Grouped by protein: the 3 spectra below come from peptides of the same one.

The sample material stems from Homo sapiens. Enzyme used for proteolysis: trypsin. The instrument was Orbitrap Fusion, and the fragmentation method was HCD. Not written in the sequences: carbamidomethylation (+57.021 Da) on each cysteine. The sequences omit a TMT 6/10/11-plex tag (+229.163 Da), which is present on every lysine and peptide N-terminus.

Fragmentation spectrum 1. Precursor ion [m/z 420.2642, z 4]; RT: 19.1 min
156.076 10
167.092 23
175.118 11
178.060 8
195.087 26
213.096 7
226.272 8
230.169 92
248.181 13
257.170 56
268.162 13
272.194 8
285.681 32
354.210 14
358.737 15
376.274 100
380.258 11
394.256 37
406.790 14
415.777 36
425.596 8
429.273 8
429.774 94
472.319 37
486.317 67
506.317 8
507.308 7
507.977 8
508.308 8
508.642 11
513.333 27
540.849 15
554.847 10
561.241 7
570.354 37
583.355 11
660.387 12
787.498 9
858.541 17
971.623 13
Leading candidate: KEAALHGHK, probability 0.99
Fragment matches: 167.092 -> internal-HG-28, 195.087 -> internal-HG, 230.169 -> whole tag, 257.170 -> y2(2+), 285.681 -> y3(2+), 354.210 -> y4(2+), 358.737 -> b2(2+), 376.274 -> y1, 394.256 -> b3(2+), 429.774 -> b4(2+), 486.317 -> b5(2+), 513.333 -> y2, 554.847 -> b6(2+), 570.354 -> y3, 583.355 -> b7(2+), 787.498 -> b3, 858.541 -> b4, 971.623 -> b5

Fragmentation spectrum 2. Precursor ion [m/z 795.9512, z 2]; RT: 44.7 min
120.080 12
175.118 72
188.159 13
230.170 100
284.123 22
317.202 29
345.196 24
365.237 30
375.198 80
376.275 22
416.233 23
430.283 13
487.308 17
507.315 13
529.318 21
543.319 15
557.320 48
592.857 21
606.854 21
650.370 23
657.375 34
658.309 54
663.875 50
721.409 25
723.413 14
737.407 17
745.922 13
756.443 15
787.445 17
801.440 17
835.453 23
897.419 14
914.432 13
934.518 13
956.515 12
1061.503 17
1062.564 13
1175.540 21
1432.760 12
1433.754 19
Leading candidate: DALQVAQEMK, probability 0.99
Fragment matches: 230.170 -> whole tag, 317.202 -> a1, 345.196 -> b1, 376.275 -> y1, 416.233 -> b2, 507.315 -> y2, 529.318 -> b3, 657.375 -> b4, 756.443 -> b5, 835.453 -> y5, 934.518 -> y6

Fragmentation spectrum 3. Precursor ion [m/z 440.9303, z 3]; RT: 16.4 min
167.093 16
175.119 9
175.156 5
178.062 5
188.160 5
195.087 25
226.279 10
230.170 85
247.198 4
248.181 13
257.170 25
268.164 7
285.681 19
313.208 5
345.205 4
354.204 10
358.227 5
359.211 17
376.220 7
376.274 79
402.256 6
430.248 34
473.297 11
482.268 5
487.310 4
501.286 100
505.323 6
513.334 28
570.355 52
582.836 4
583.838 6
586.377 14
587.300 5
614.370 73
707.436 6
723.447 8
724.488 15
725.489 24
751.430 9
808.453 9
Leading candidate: EAALHGHK, probability 0.99
Fragment matches: 167.093 -> internal-HG-28, 195.087 -> internal-HG, 230.170 -> whole tag, 257.170 -> y2(2+), 285.681 -> y3(2+), 359.211 -> b1, 376.220 -> b5(2+), 376.274 -> y1, 402.256 -> a2, 430.248 -> b2, 501.286 -> b3, 513.334 -> y2, 570.355 -> y3, 586.377 -> a4, 614.370 -> b4, 751.430 -> b5, 808.453 -> b6

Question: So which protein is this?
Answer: Ras-related protein Rab-34 (RAB34, Q9BZG1).

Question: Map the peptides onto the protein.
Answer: KEAALHGHK (22-30), EAALHGHK (23-30), DALQVAQEMK (182-191).

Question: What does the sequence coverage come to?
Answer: Covered: 19 of 259 residues = 7%.